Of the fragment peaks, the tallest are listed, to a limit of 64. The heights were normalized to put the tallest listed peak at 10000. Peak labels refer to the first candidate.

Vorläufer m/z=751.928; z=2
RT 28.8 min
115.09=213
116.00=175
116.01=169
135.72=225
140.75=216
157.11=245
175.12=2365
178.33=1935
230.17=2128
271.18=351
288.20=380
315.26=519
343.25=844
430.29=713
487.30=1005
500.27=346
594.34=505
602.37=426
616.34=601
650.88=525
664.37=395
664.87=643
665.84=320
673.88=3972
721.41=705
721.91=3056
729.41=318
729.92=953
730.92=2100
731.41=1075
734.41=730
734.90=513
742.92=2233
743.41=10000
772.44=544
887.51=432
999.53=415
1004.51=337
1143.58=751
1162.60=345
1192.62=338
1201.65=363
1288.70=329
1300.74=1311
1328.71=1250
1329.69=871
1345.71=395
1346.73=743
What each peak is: y1 175.12, y2 288.20, y4 487.30, y5 616.34, y6 772.44, b1 343.25, b2 430.29, b4 602.37, b5 731.41, b6 887.51, b10 1328.71, b10^2+ 664.87, y1-H2O 157.11, y2-NH3 271.18, y10-NH3 1143.58, b7-NH3 999.53, b7-NH3^2+ 500.27, a1 315.26, a10 1300.74, parent-H2O^2+ 742.92, parent-NH3^2+ 743.41, cleaved tag 230.17
Best match: (tmt)-LSTAEREQALR (0.99)
Monoisotopic mass: 1501.8415 Da
Share of listed intensity explained: 58%
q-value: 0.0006
Protein match: Coiled-coil domain-containing protein 22 (CCDC22, O60826)
Residues: 374-384
Protein's organism: Homo sapiens
Precursor neutral mass: 1501.841 Da
Order not fixed by the main ion series: T3-A4, Q8-A9

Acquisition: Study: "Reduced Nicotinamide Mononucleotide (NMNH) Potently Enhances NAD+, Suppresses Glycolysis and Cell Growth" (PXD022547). The specimen is from Homo sapiens. Experimental condition: material: cultured cells. Protease for the digest: trypsin. Spectra were acquired by HCD fragmentation; the instrument was Orbitrap Fusion Lumos.